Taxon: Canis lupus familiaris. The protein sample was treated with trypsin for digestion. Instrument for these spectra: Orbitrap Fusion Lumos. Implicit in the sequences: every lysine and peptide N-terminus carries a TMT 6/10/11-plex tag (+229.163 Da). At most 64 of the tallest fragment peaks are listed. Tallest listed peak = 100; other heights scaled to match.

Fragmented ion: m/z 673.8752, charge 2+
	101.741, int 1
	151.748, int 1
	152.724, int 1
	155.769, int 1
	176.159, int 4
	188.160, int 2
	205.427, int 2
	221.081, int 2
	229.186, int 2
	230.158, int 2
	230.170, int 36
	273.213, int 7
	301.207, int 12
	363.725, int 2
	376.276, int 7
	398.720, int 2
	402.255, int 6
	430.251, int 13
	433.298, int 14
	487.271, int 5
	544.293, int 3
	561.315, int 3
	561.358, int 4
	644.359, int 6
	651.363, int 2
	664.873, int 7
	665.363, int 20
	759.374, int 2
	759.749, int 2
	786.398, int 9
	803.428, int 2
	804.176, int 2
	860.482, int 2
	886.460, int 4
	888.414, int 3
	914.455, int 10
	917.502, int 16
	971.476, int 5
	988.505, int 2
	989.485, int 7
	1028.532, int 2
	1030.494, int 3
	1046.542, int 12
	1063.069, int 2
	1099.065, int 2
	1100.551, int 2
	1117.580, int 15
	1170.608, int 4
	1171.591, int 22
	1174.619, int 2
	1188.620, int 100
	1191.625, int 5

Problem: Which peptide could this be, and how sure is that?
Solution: AEGGQNQGK (confidence 99%)

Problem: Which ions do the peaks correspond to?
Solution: whole tag at 230.170, p-NH3^2+ at 665.363, y7 at 917.502, y2 at 433.298, b2 at 430.251, b1 at 301.207, y8 at 1046.542, b7 at 914.455, b6 at 786.398, a1 at 273.213, y1 at 376.276, p-H2O^2+ at 664.873, a2 at 402.255, b8 at 971.476, b3 at 487.271, y3 at 561.358, a7 at 886.460, b4 at 544.293, y6 at 860.482, y8-H2O at 1028.532

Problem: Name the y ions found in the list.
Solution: y1, y2, y3, y6, y7 and y8.

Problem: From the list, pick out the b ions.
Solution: b1, b2, b3, b4, b6, b7 and b8.

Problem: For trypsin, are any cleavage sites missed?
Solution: No, none.